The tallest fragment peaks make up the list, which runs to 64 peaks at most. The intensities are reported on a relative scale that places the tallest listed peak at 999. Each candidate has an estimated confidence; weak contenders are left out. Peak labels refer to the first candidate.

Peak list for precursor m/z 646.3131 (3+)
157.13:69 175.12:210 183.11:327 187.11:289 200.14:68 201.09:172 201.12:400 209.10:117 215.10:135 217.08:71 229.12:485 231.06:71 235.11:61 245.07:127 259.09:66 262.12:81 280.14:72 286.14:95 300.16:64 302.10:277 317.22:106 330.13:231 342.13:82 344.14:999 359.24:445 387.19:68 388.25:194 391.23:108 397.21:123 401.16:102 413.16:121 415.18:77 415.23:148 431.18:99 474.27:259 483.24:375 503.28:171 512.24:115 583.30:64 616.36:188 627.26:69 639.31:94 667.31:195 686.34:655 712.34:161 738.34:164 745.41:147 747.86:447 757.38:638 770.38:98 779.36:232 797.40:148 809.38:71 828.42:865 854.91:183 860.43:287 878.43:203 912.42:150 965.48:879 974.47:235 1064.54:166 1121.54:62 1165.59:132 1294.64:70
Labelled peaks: 175.12 [y1], 187.11 [DV-CO internal], 201.09 [AE internal], 201.12 [a2], 209.10 [HA internal], 215.10 [DV internal], 229.12 [b2], 231.06 [DD internal], 259.09 [EE internal], 280.14 [HAA internal], 286.14 [DVA internal], 300.16 [VAE internal], 330.13 [DDV internal], 344.14 [b3], 359.24 [y3], 401.16 [DDVA internal], 415.18 [DVAE internal], 431.18 [AEET internal], 474.27 [y4], 483.24 [y9++], 512.24 [PDDLA internal], 583.30 [y11++], 639.31 [y12-NH3++], 686.34 [y6], 712.34 [y13++], 747.86 [y14++], 757.38 [y7], 797.40 [y15++], 828.42 [y8], 854.91 [y16++], 912.42 [y17++], 965.48 [y9], 1064.54 [y10], 1165.59 [y11], 1294.64 [y12]
Rank 1: LDDVAEETVHAAPDDLAR (prob. 99%)
Modified residues: none
Calculated mass: 1935.9174 Da
Explained intensity: 70%
Bond coverage: 15 of 17
From protein: NADH-quinone oxidoreductase subunit G (nuoG, Q9I0J6)
Location: 436-453
Protein's organism: Pseudomonas aeruginosa
Precursor neutral mass: 1935.917 Da
Order not fixed by the main ion series: P13-D14, L16-A17
Another precursor seems to contribute: GDFNDEIDAGIK (2+, m/z 647.30): 317.22 [y3], 388.25 [y4], 503.28 [y5], 616.36 [y6], 745.41 [y7], 860.43 [y8], 974.47 [y9]

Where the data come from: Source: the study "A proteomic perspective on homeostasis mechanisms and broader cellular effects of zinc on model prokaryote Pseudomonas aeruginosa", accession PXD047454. Derived from Pseudomonas aeruginosa PAO1. Recorded for this sample: material: cells; medium: M9 minimal medium; time: 16 h (mid-log phase). Digestion enzyme: trypsin. Tandem mass spectra were obtained on Q Exactive.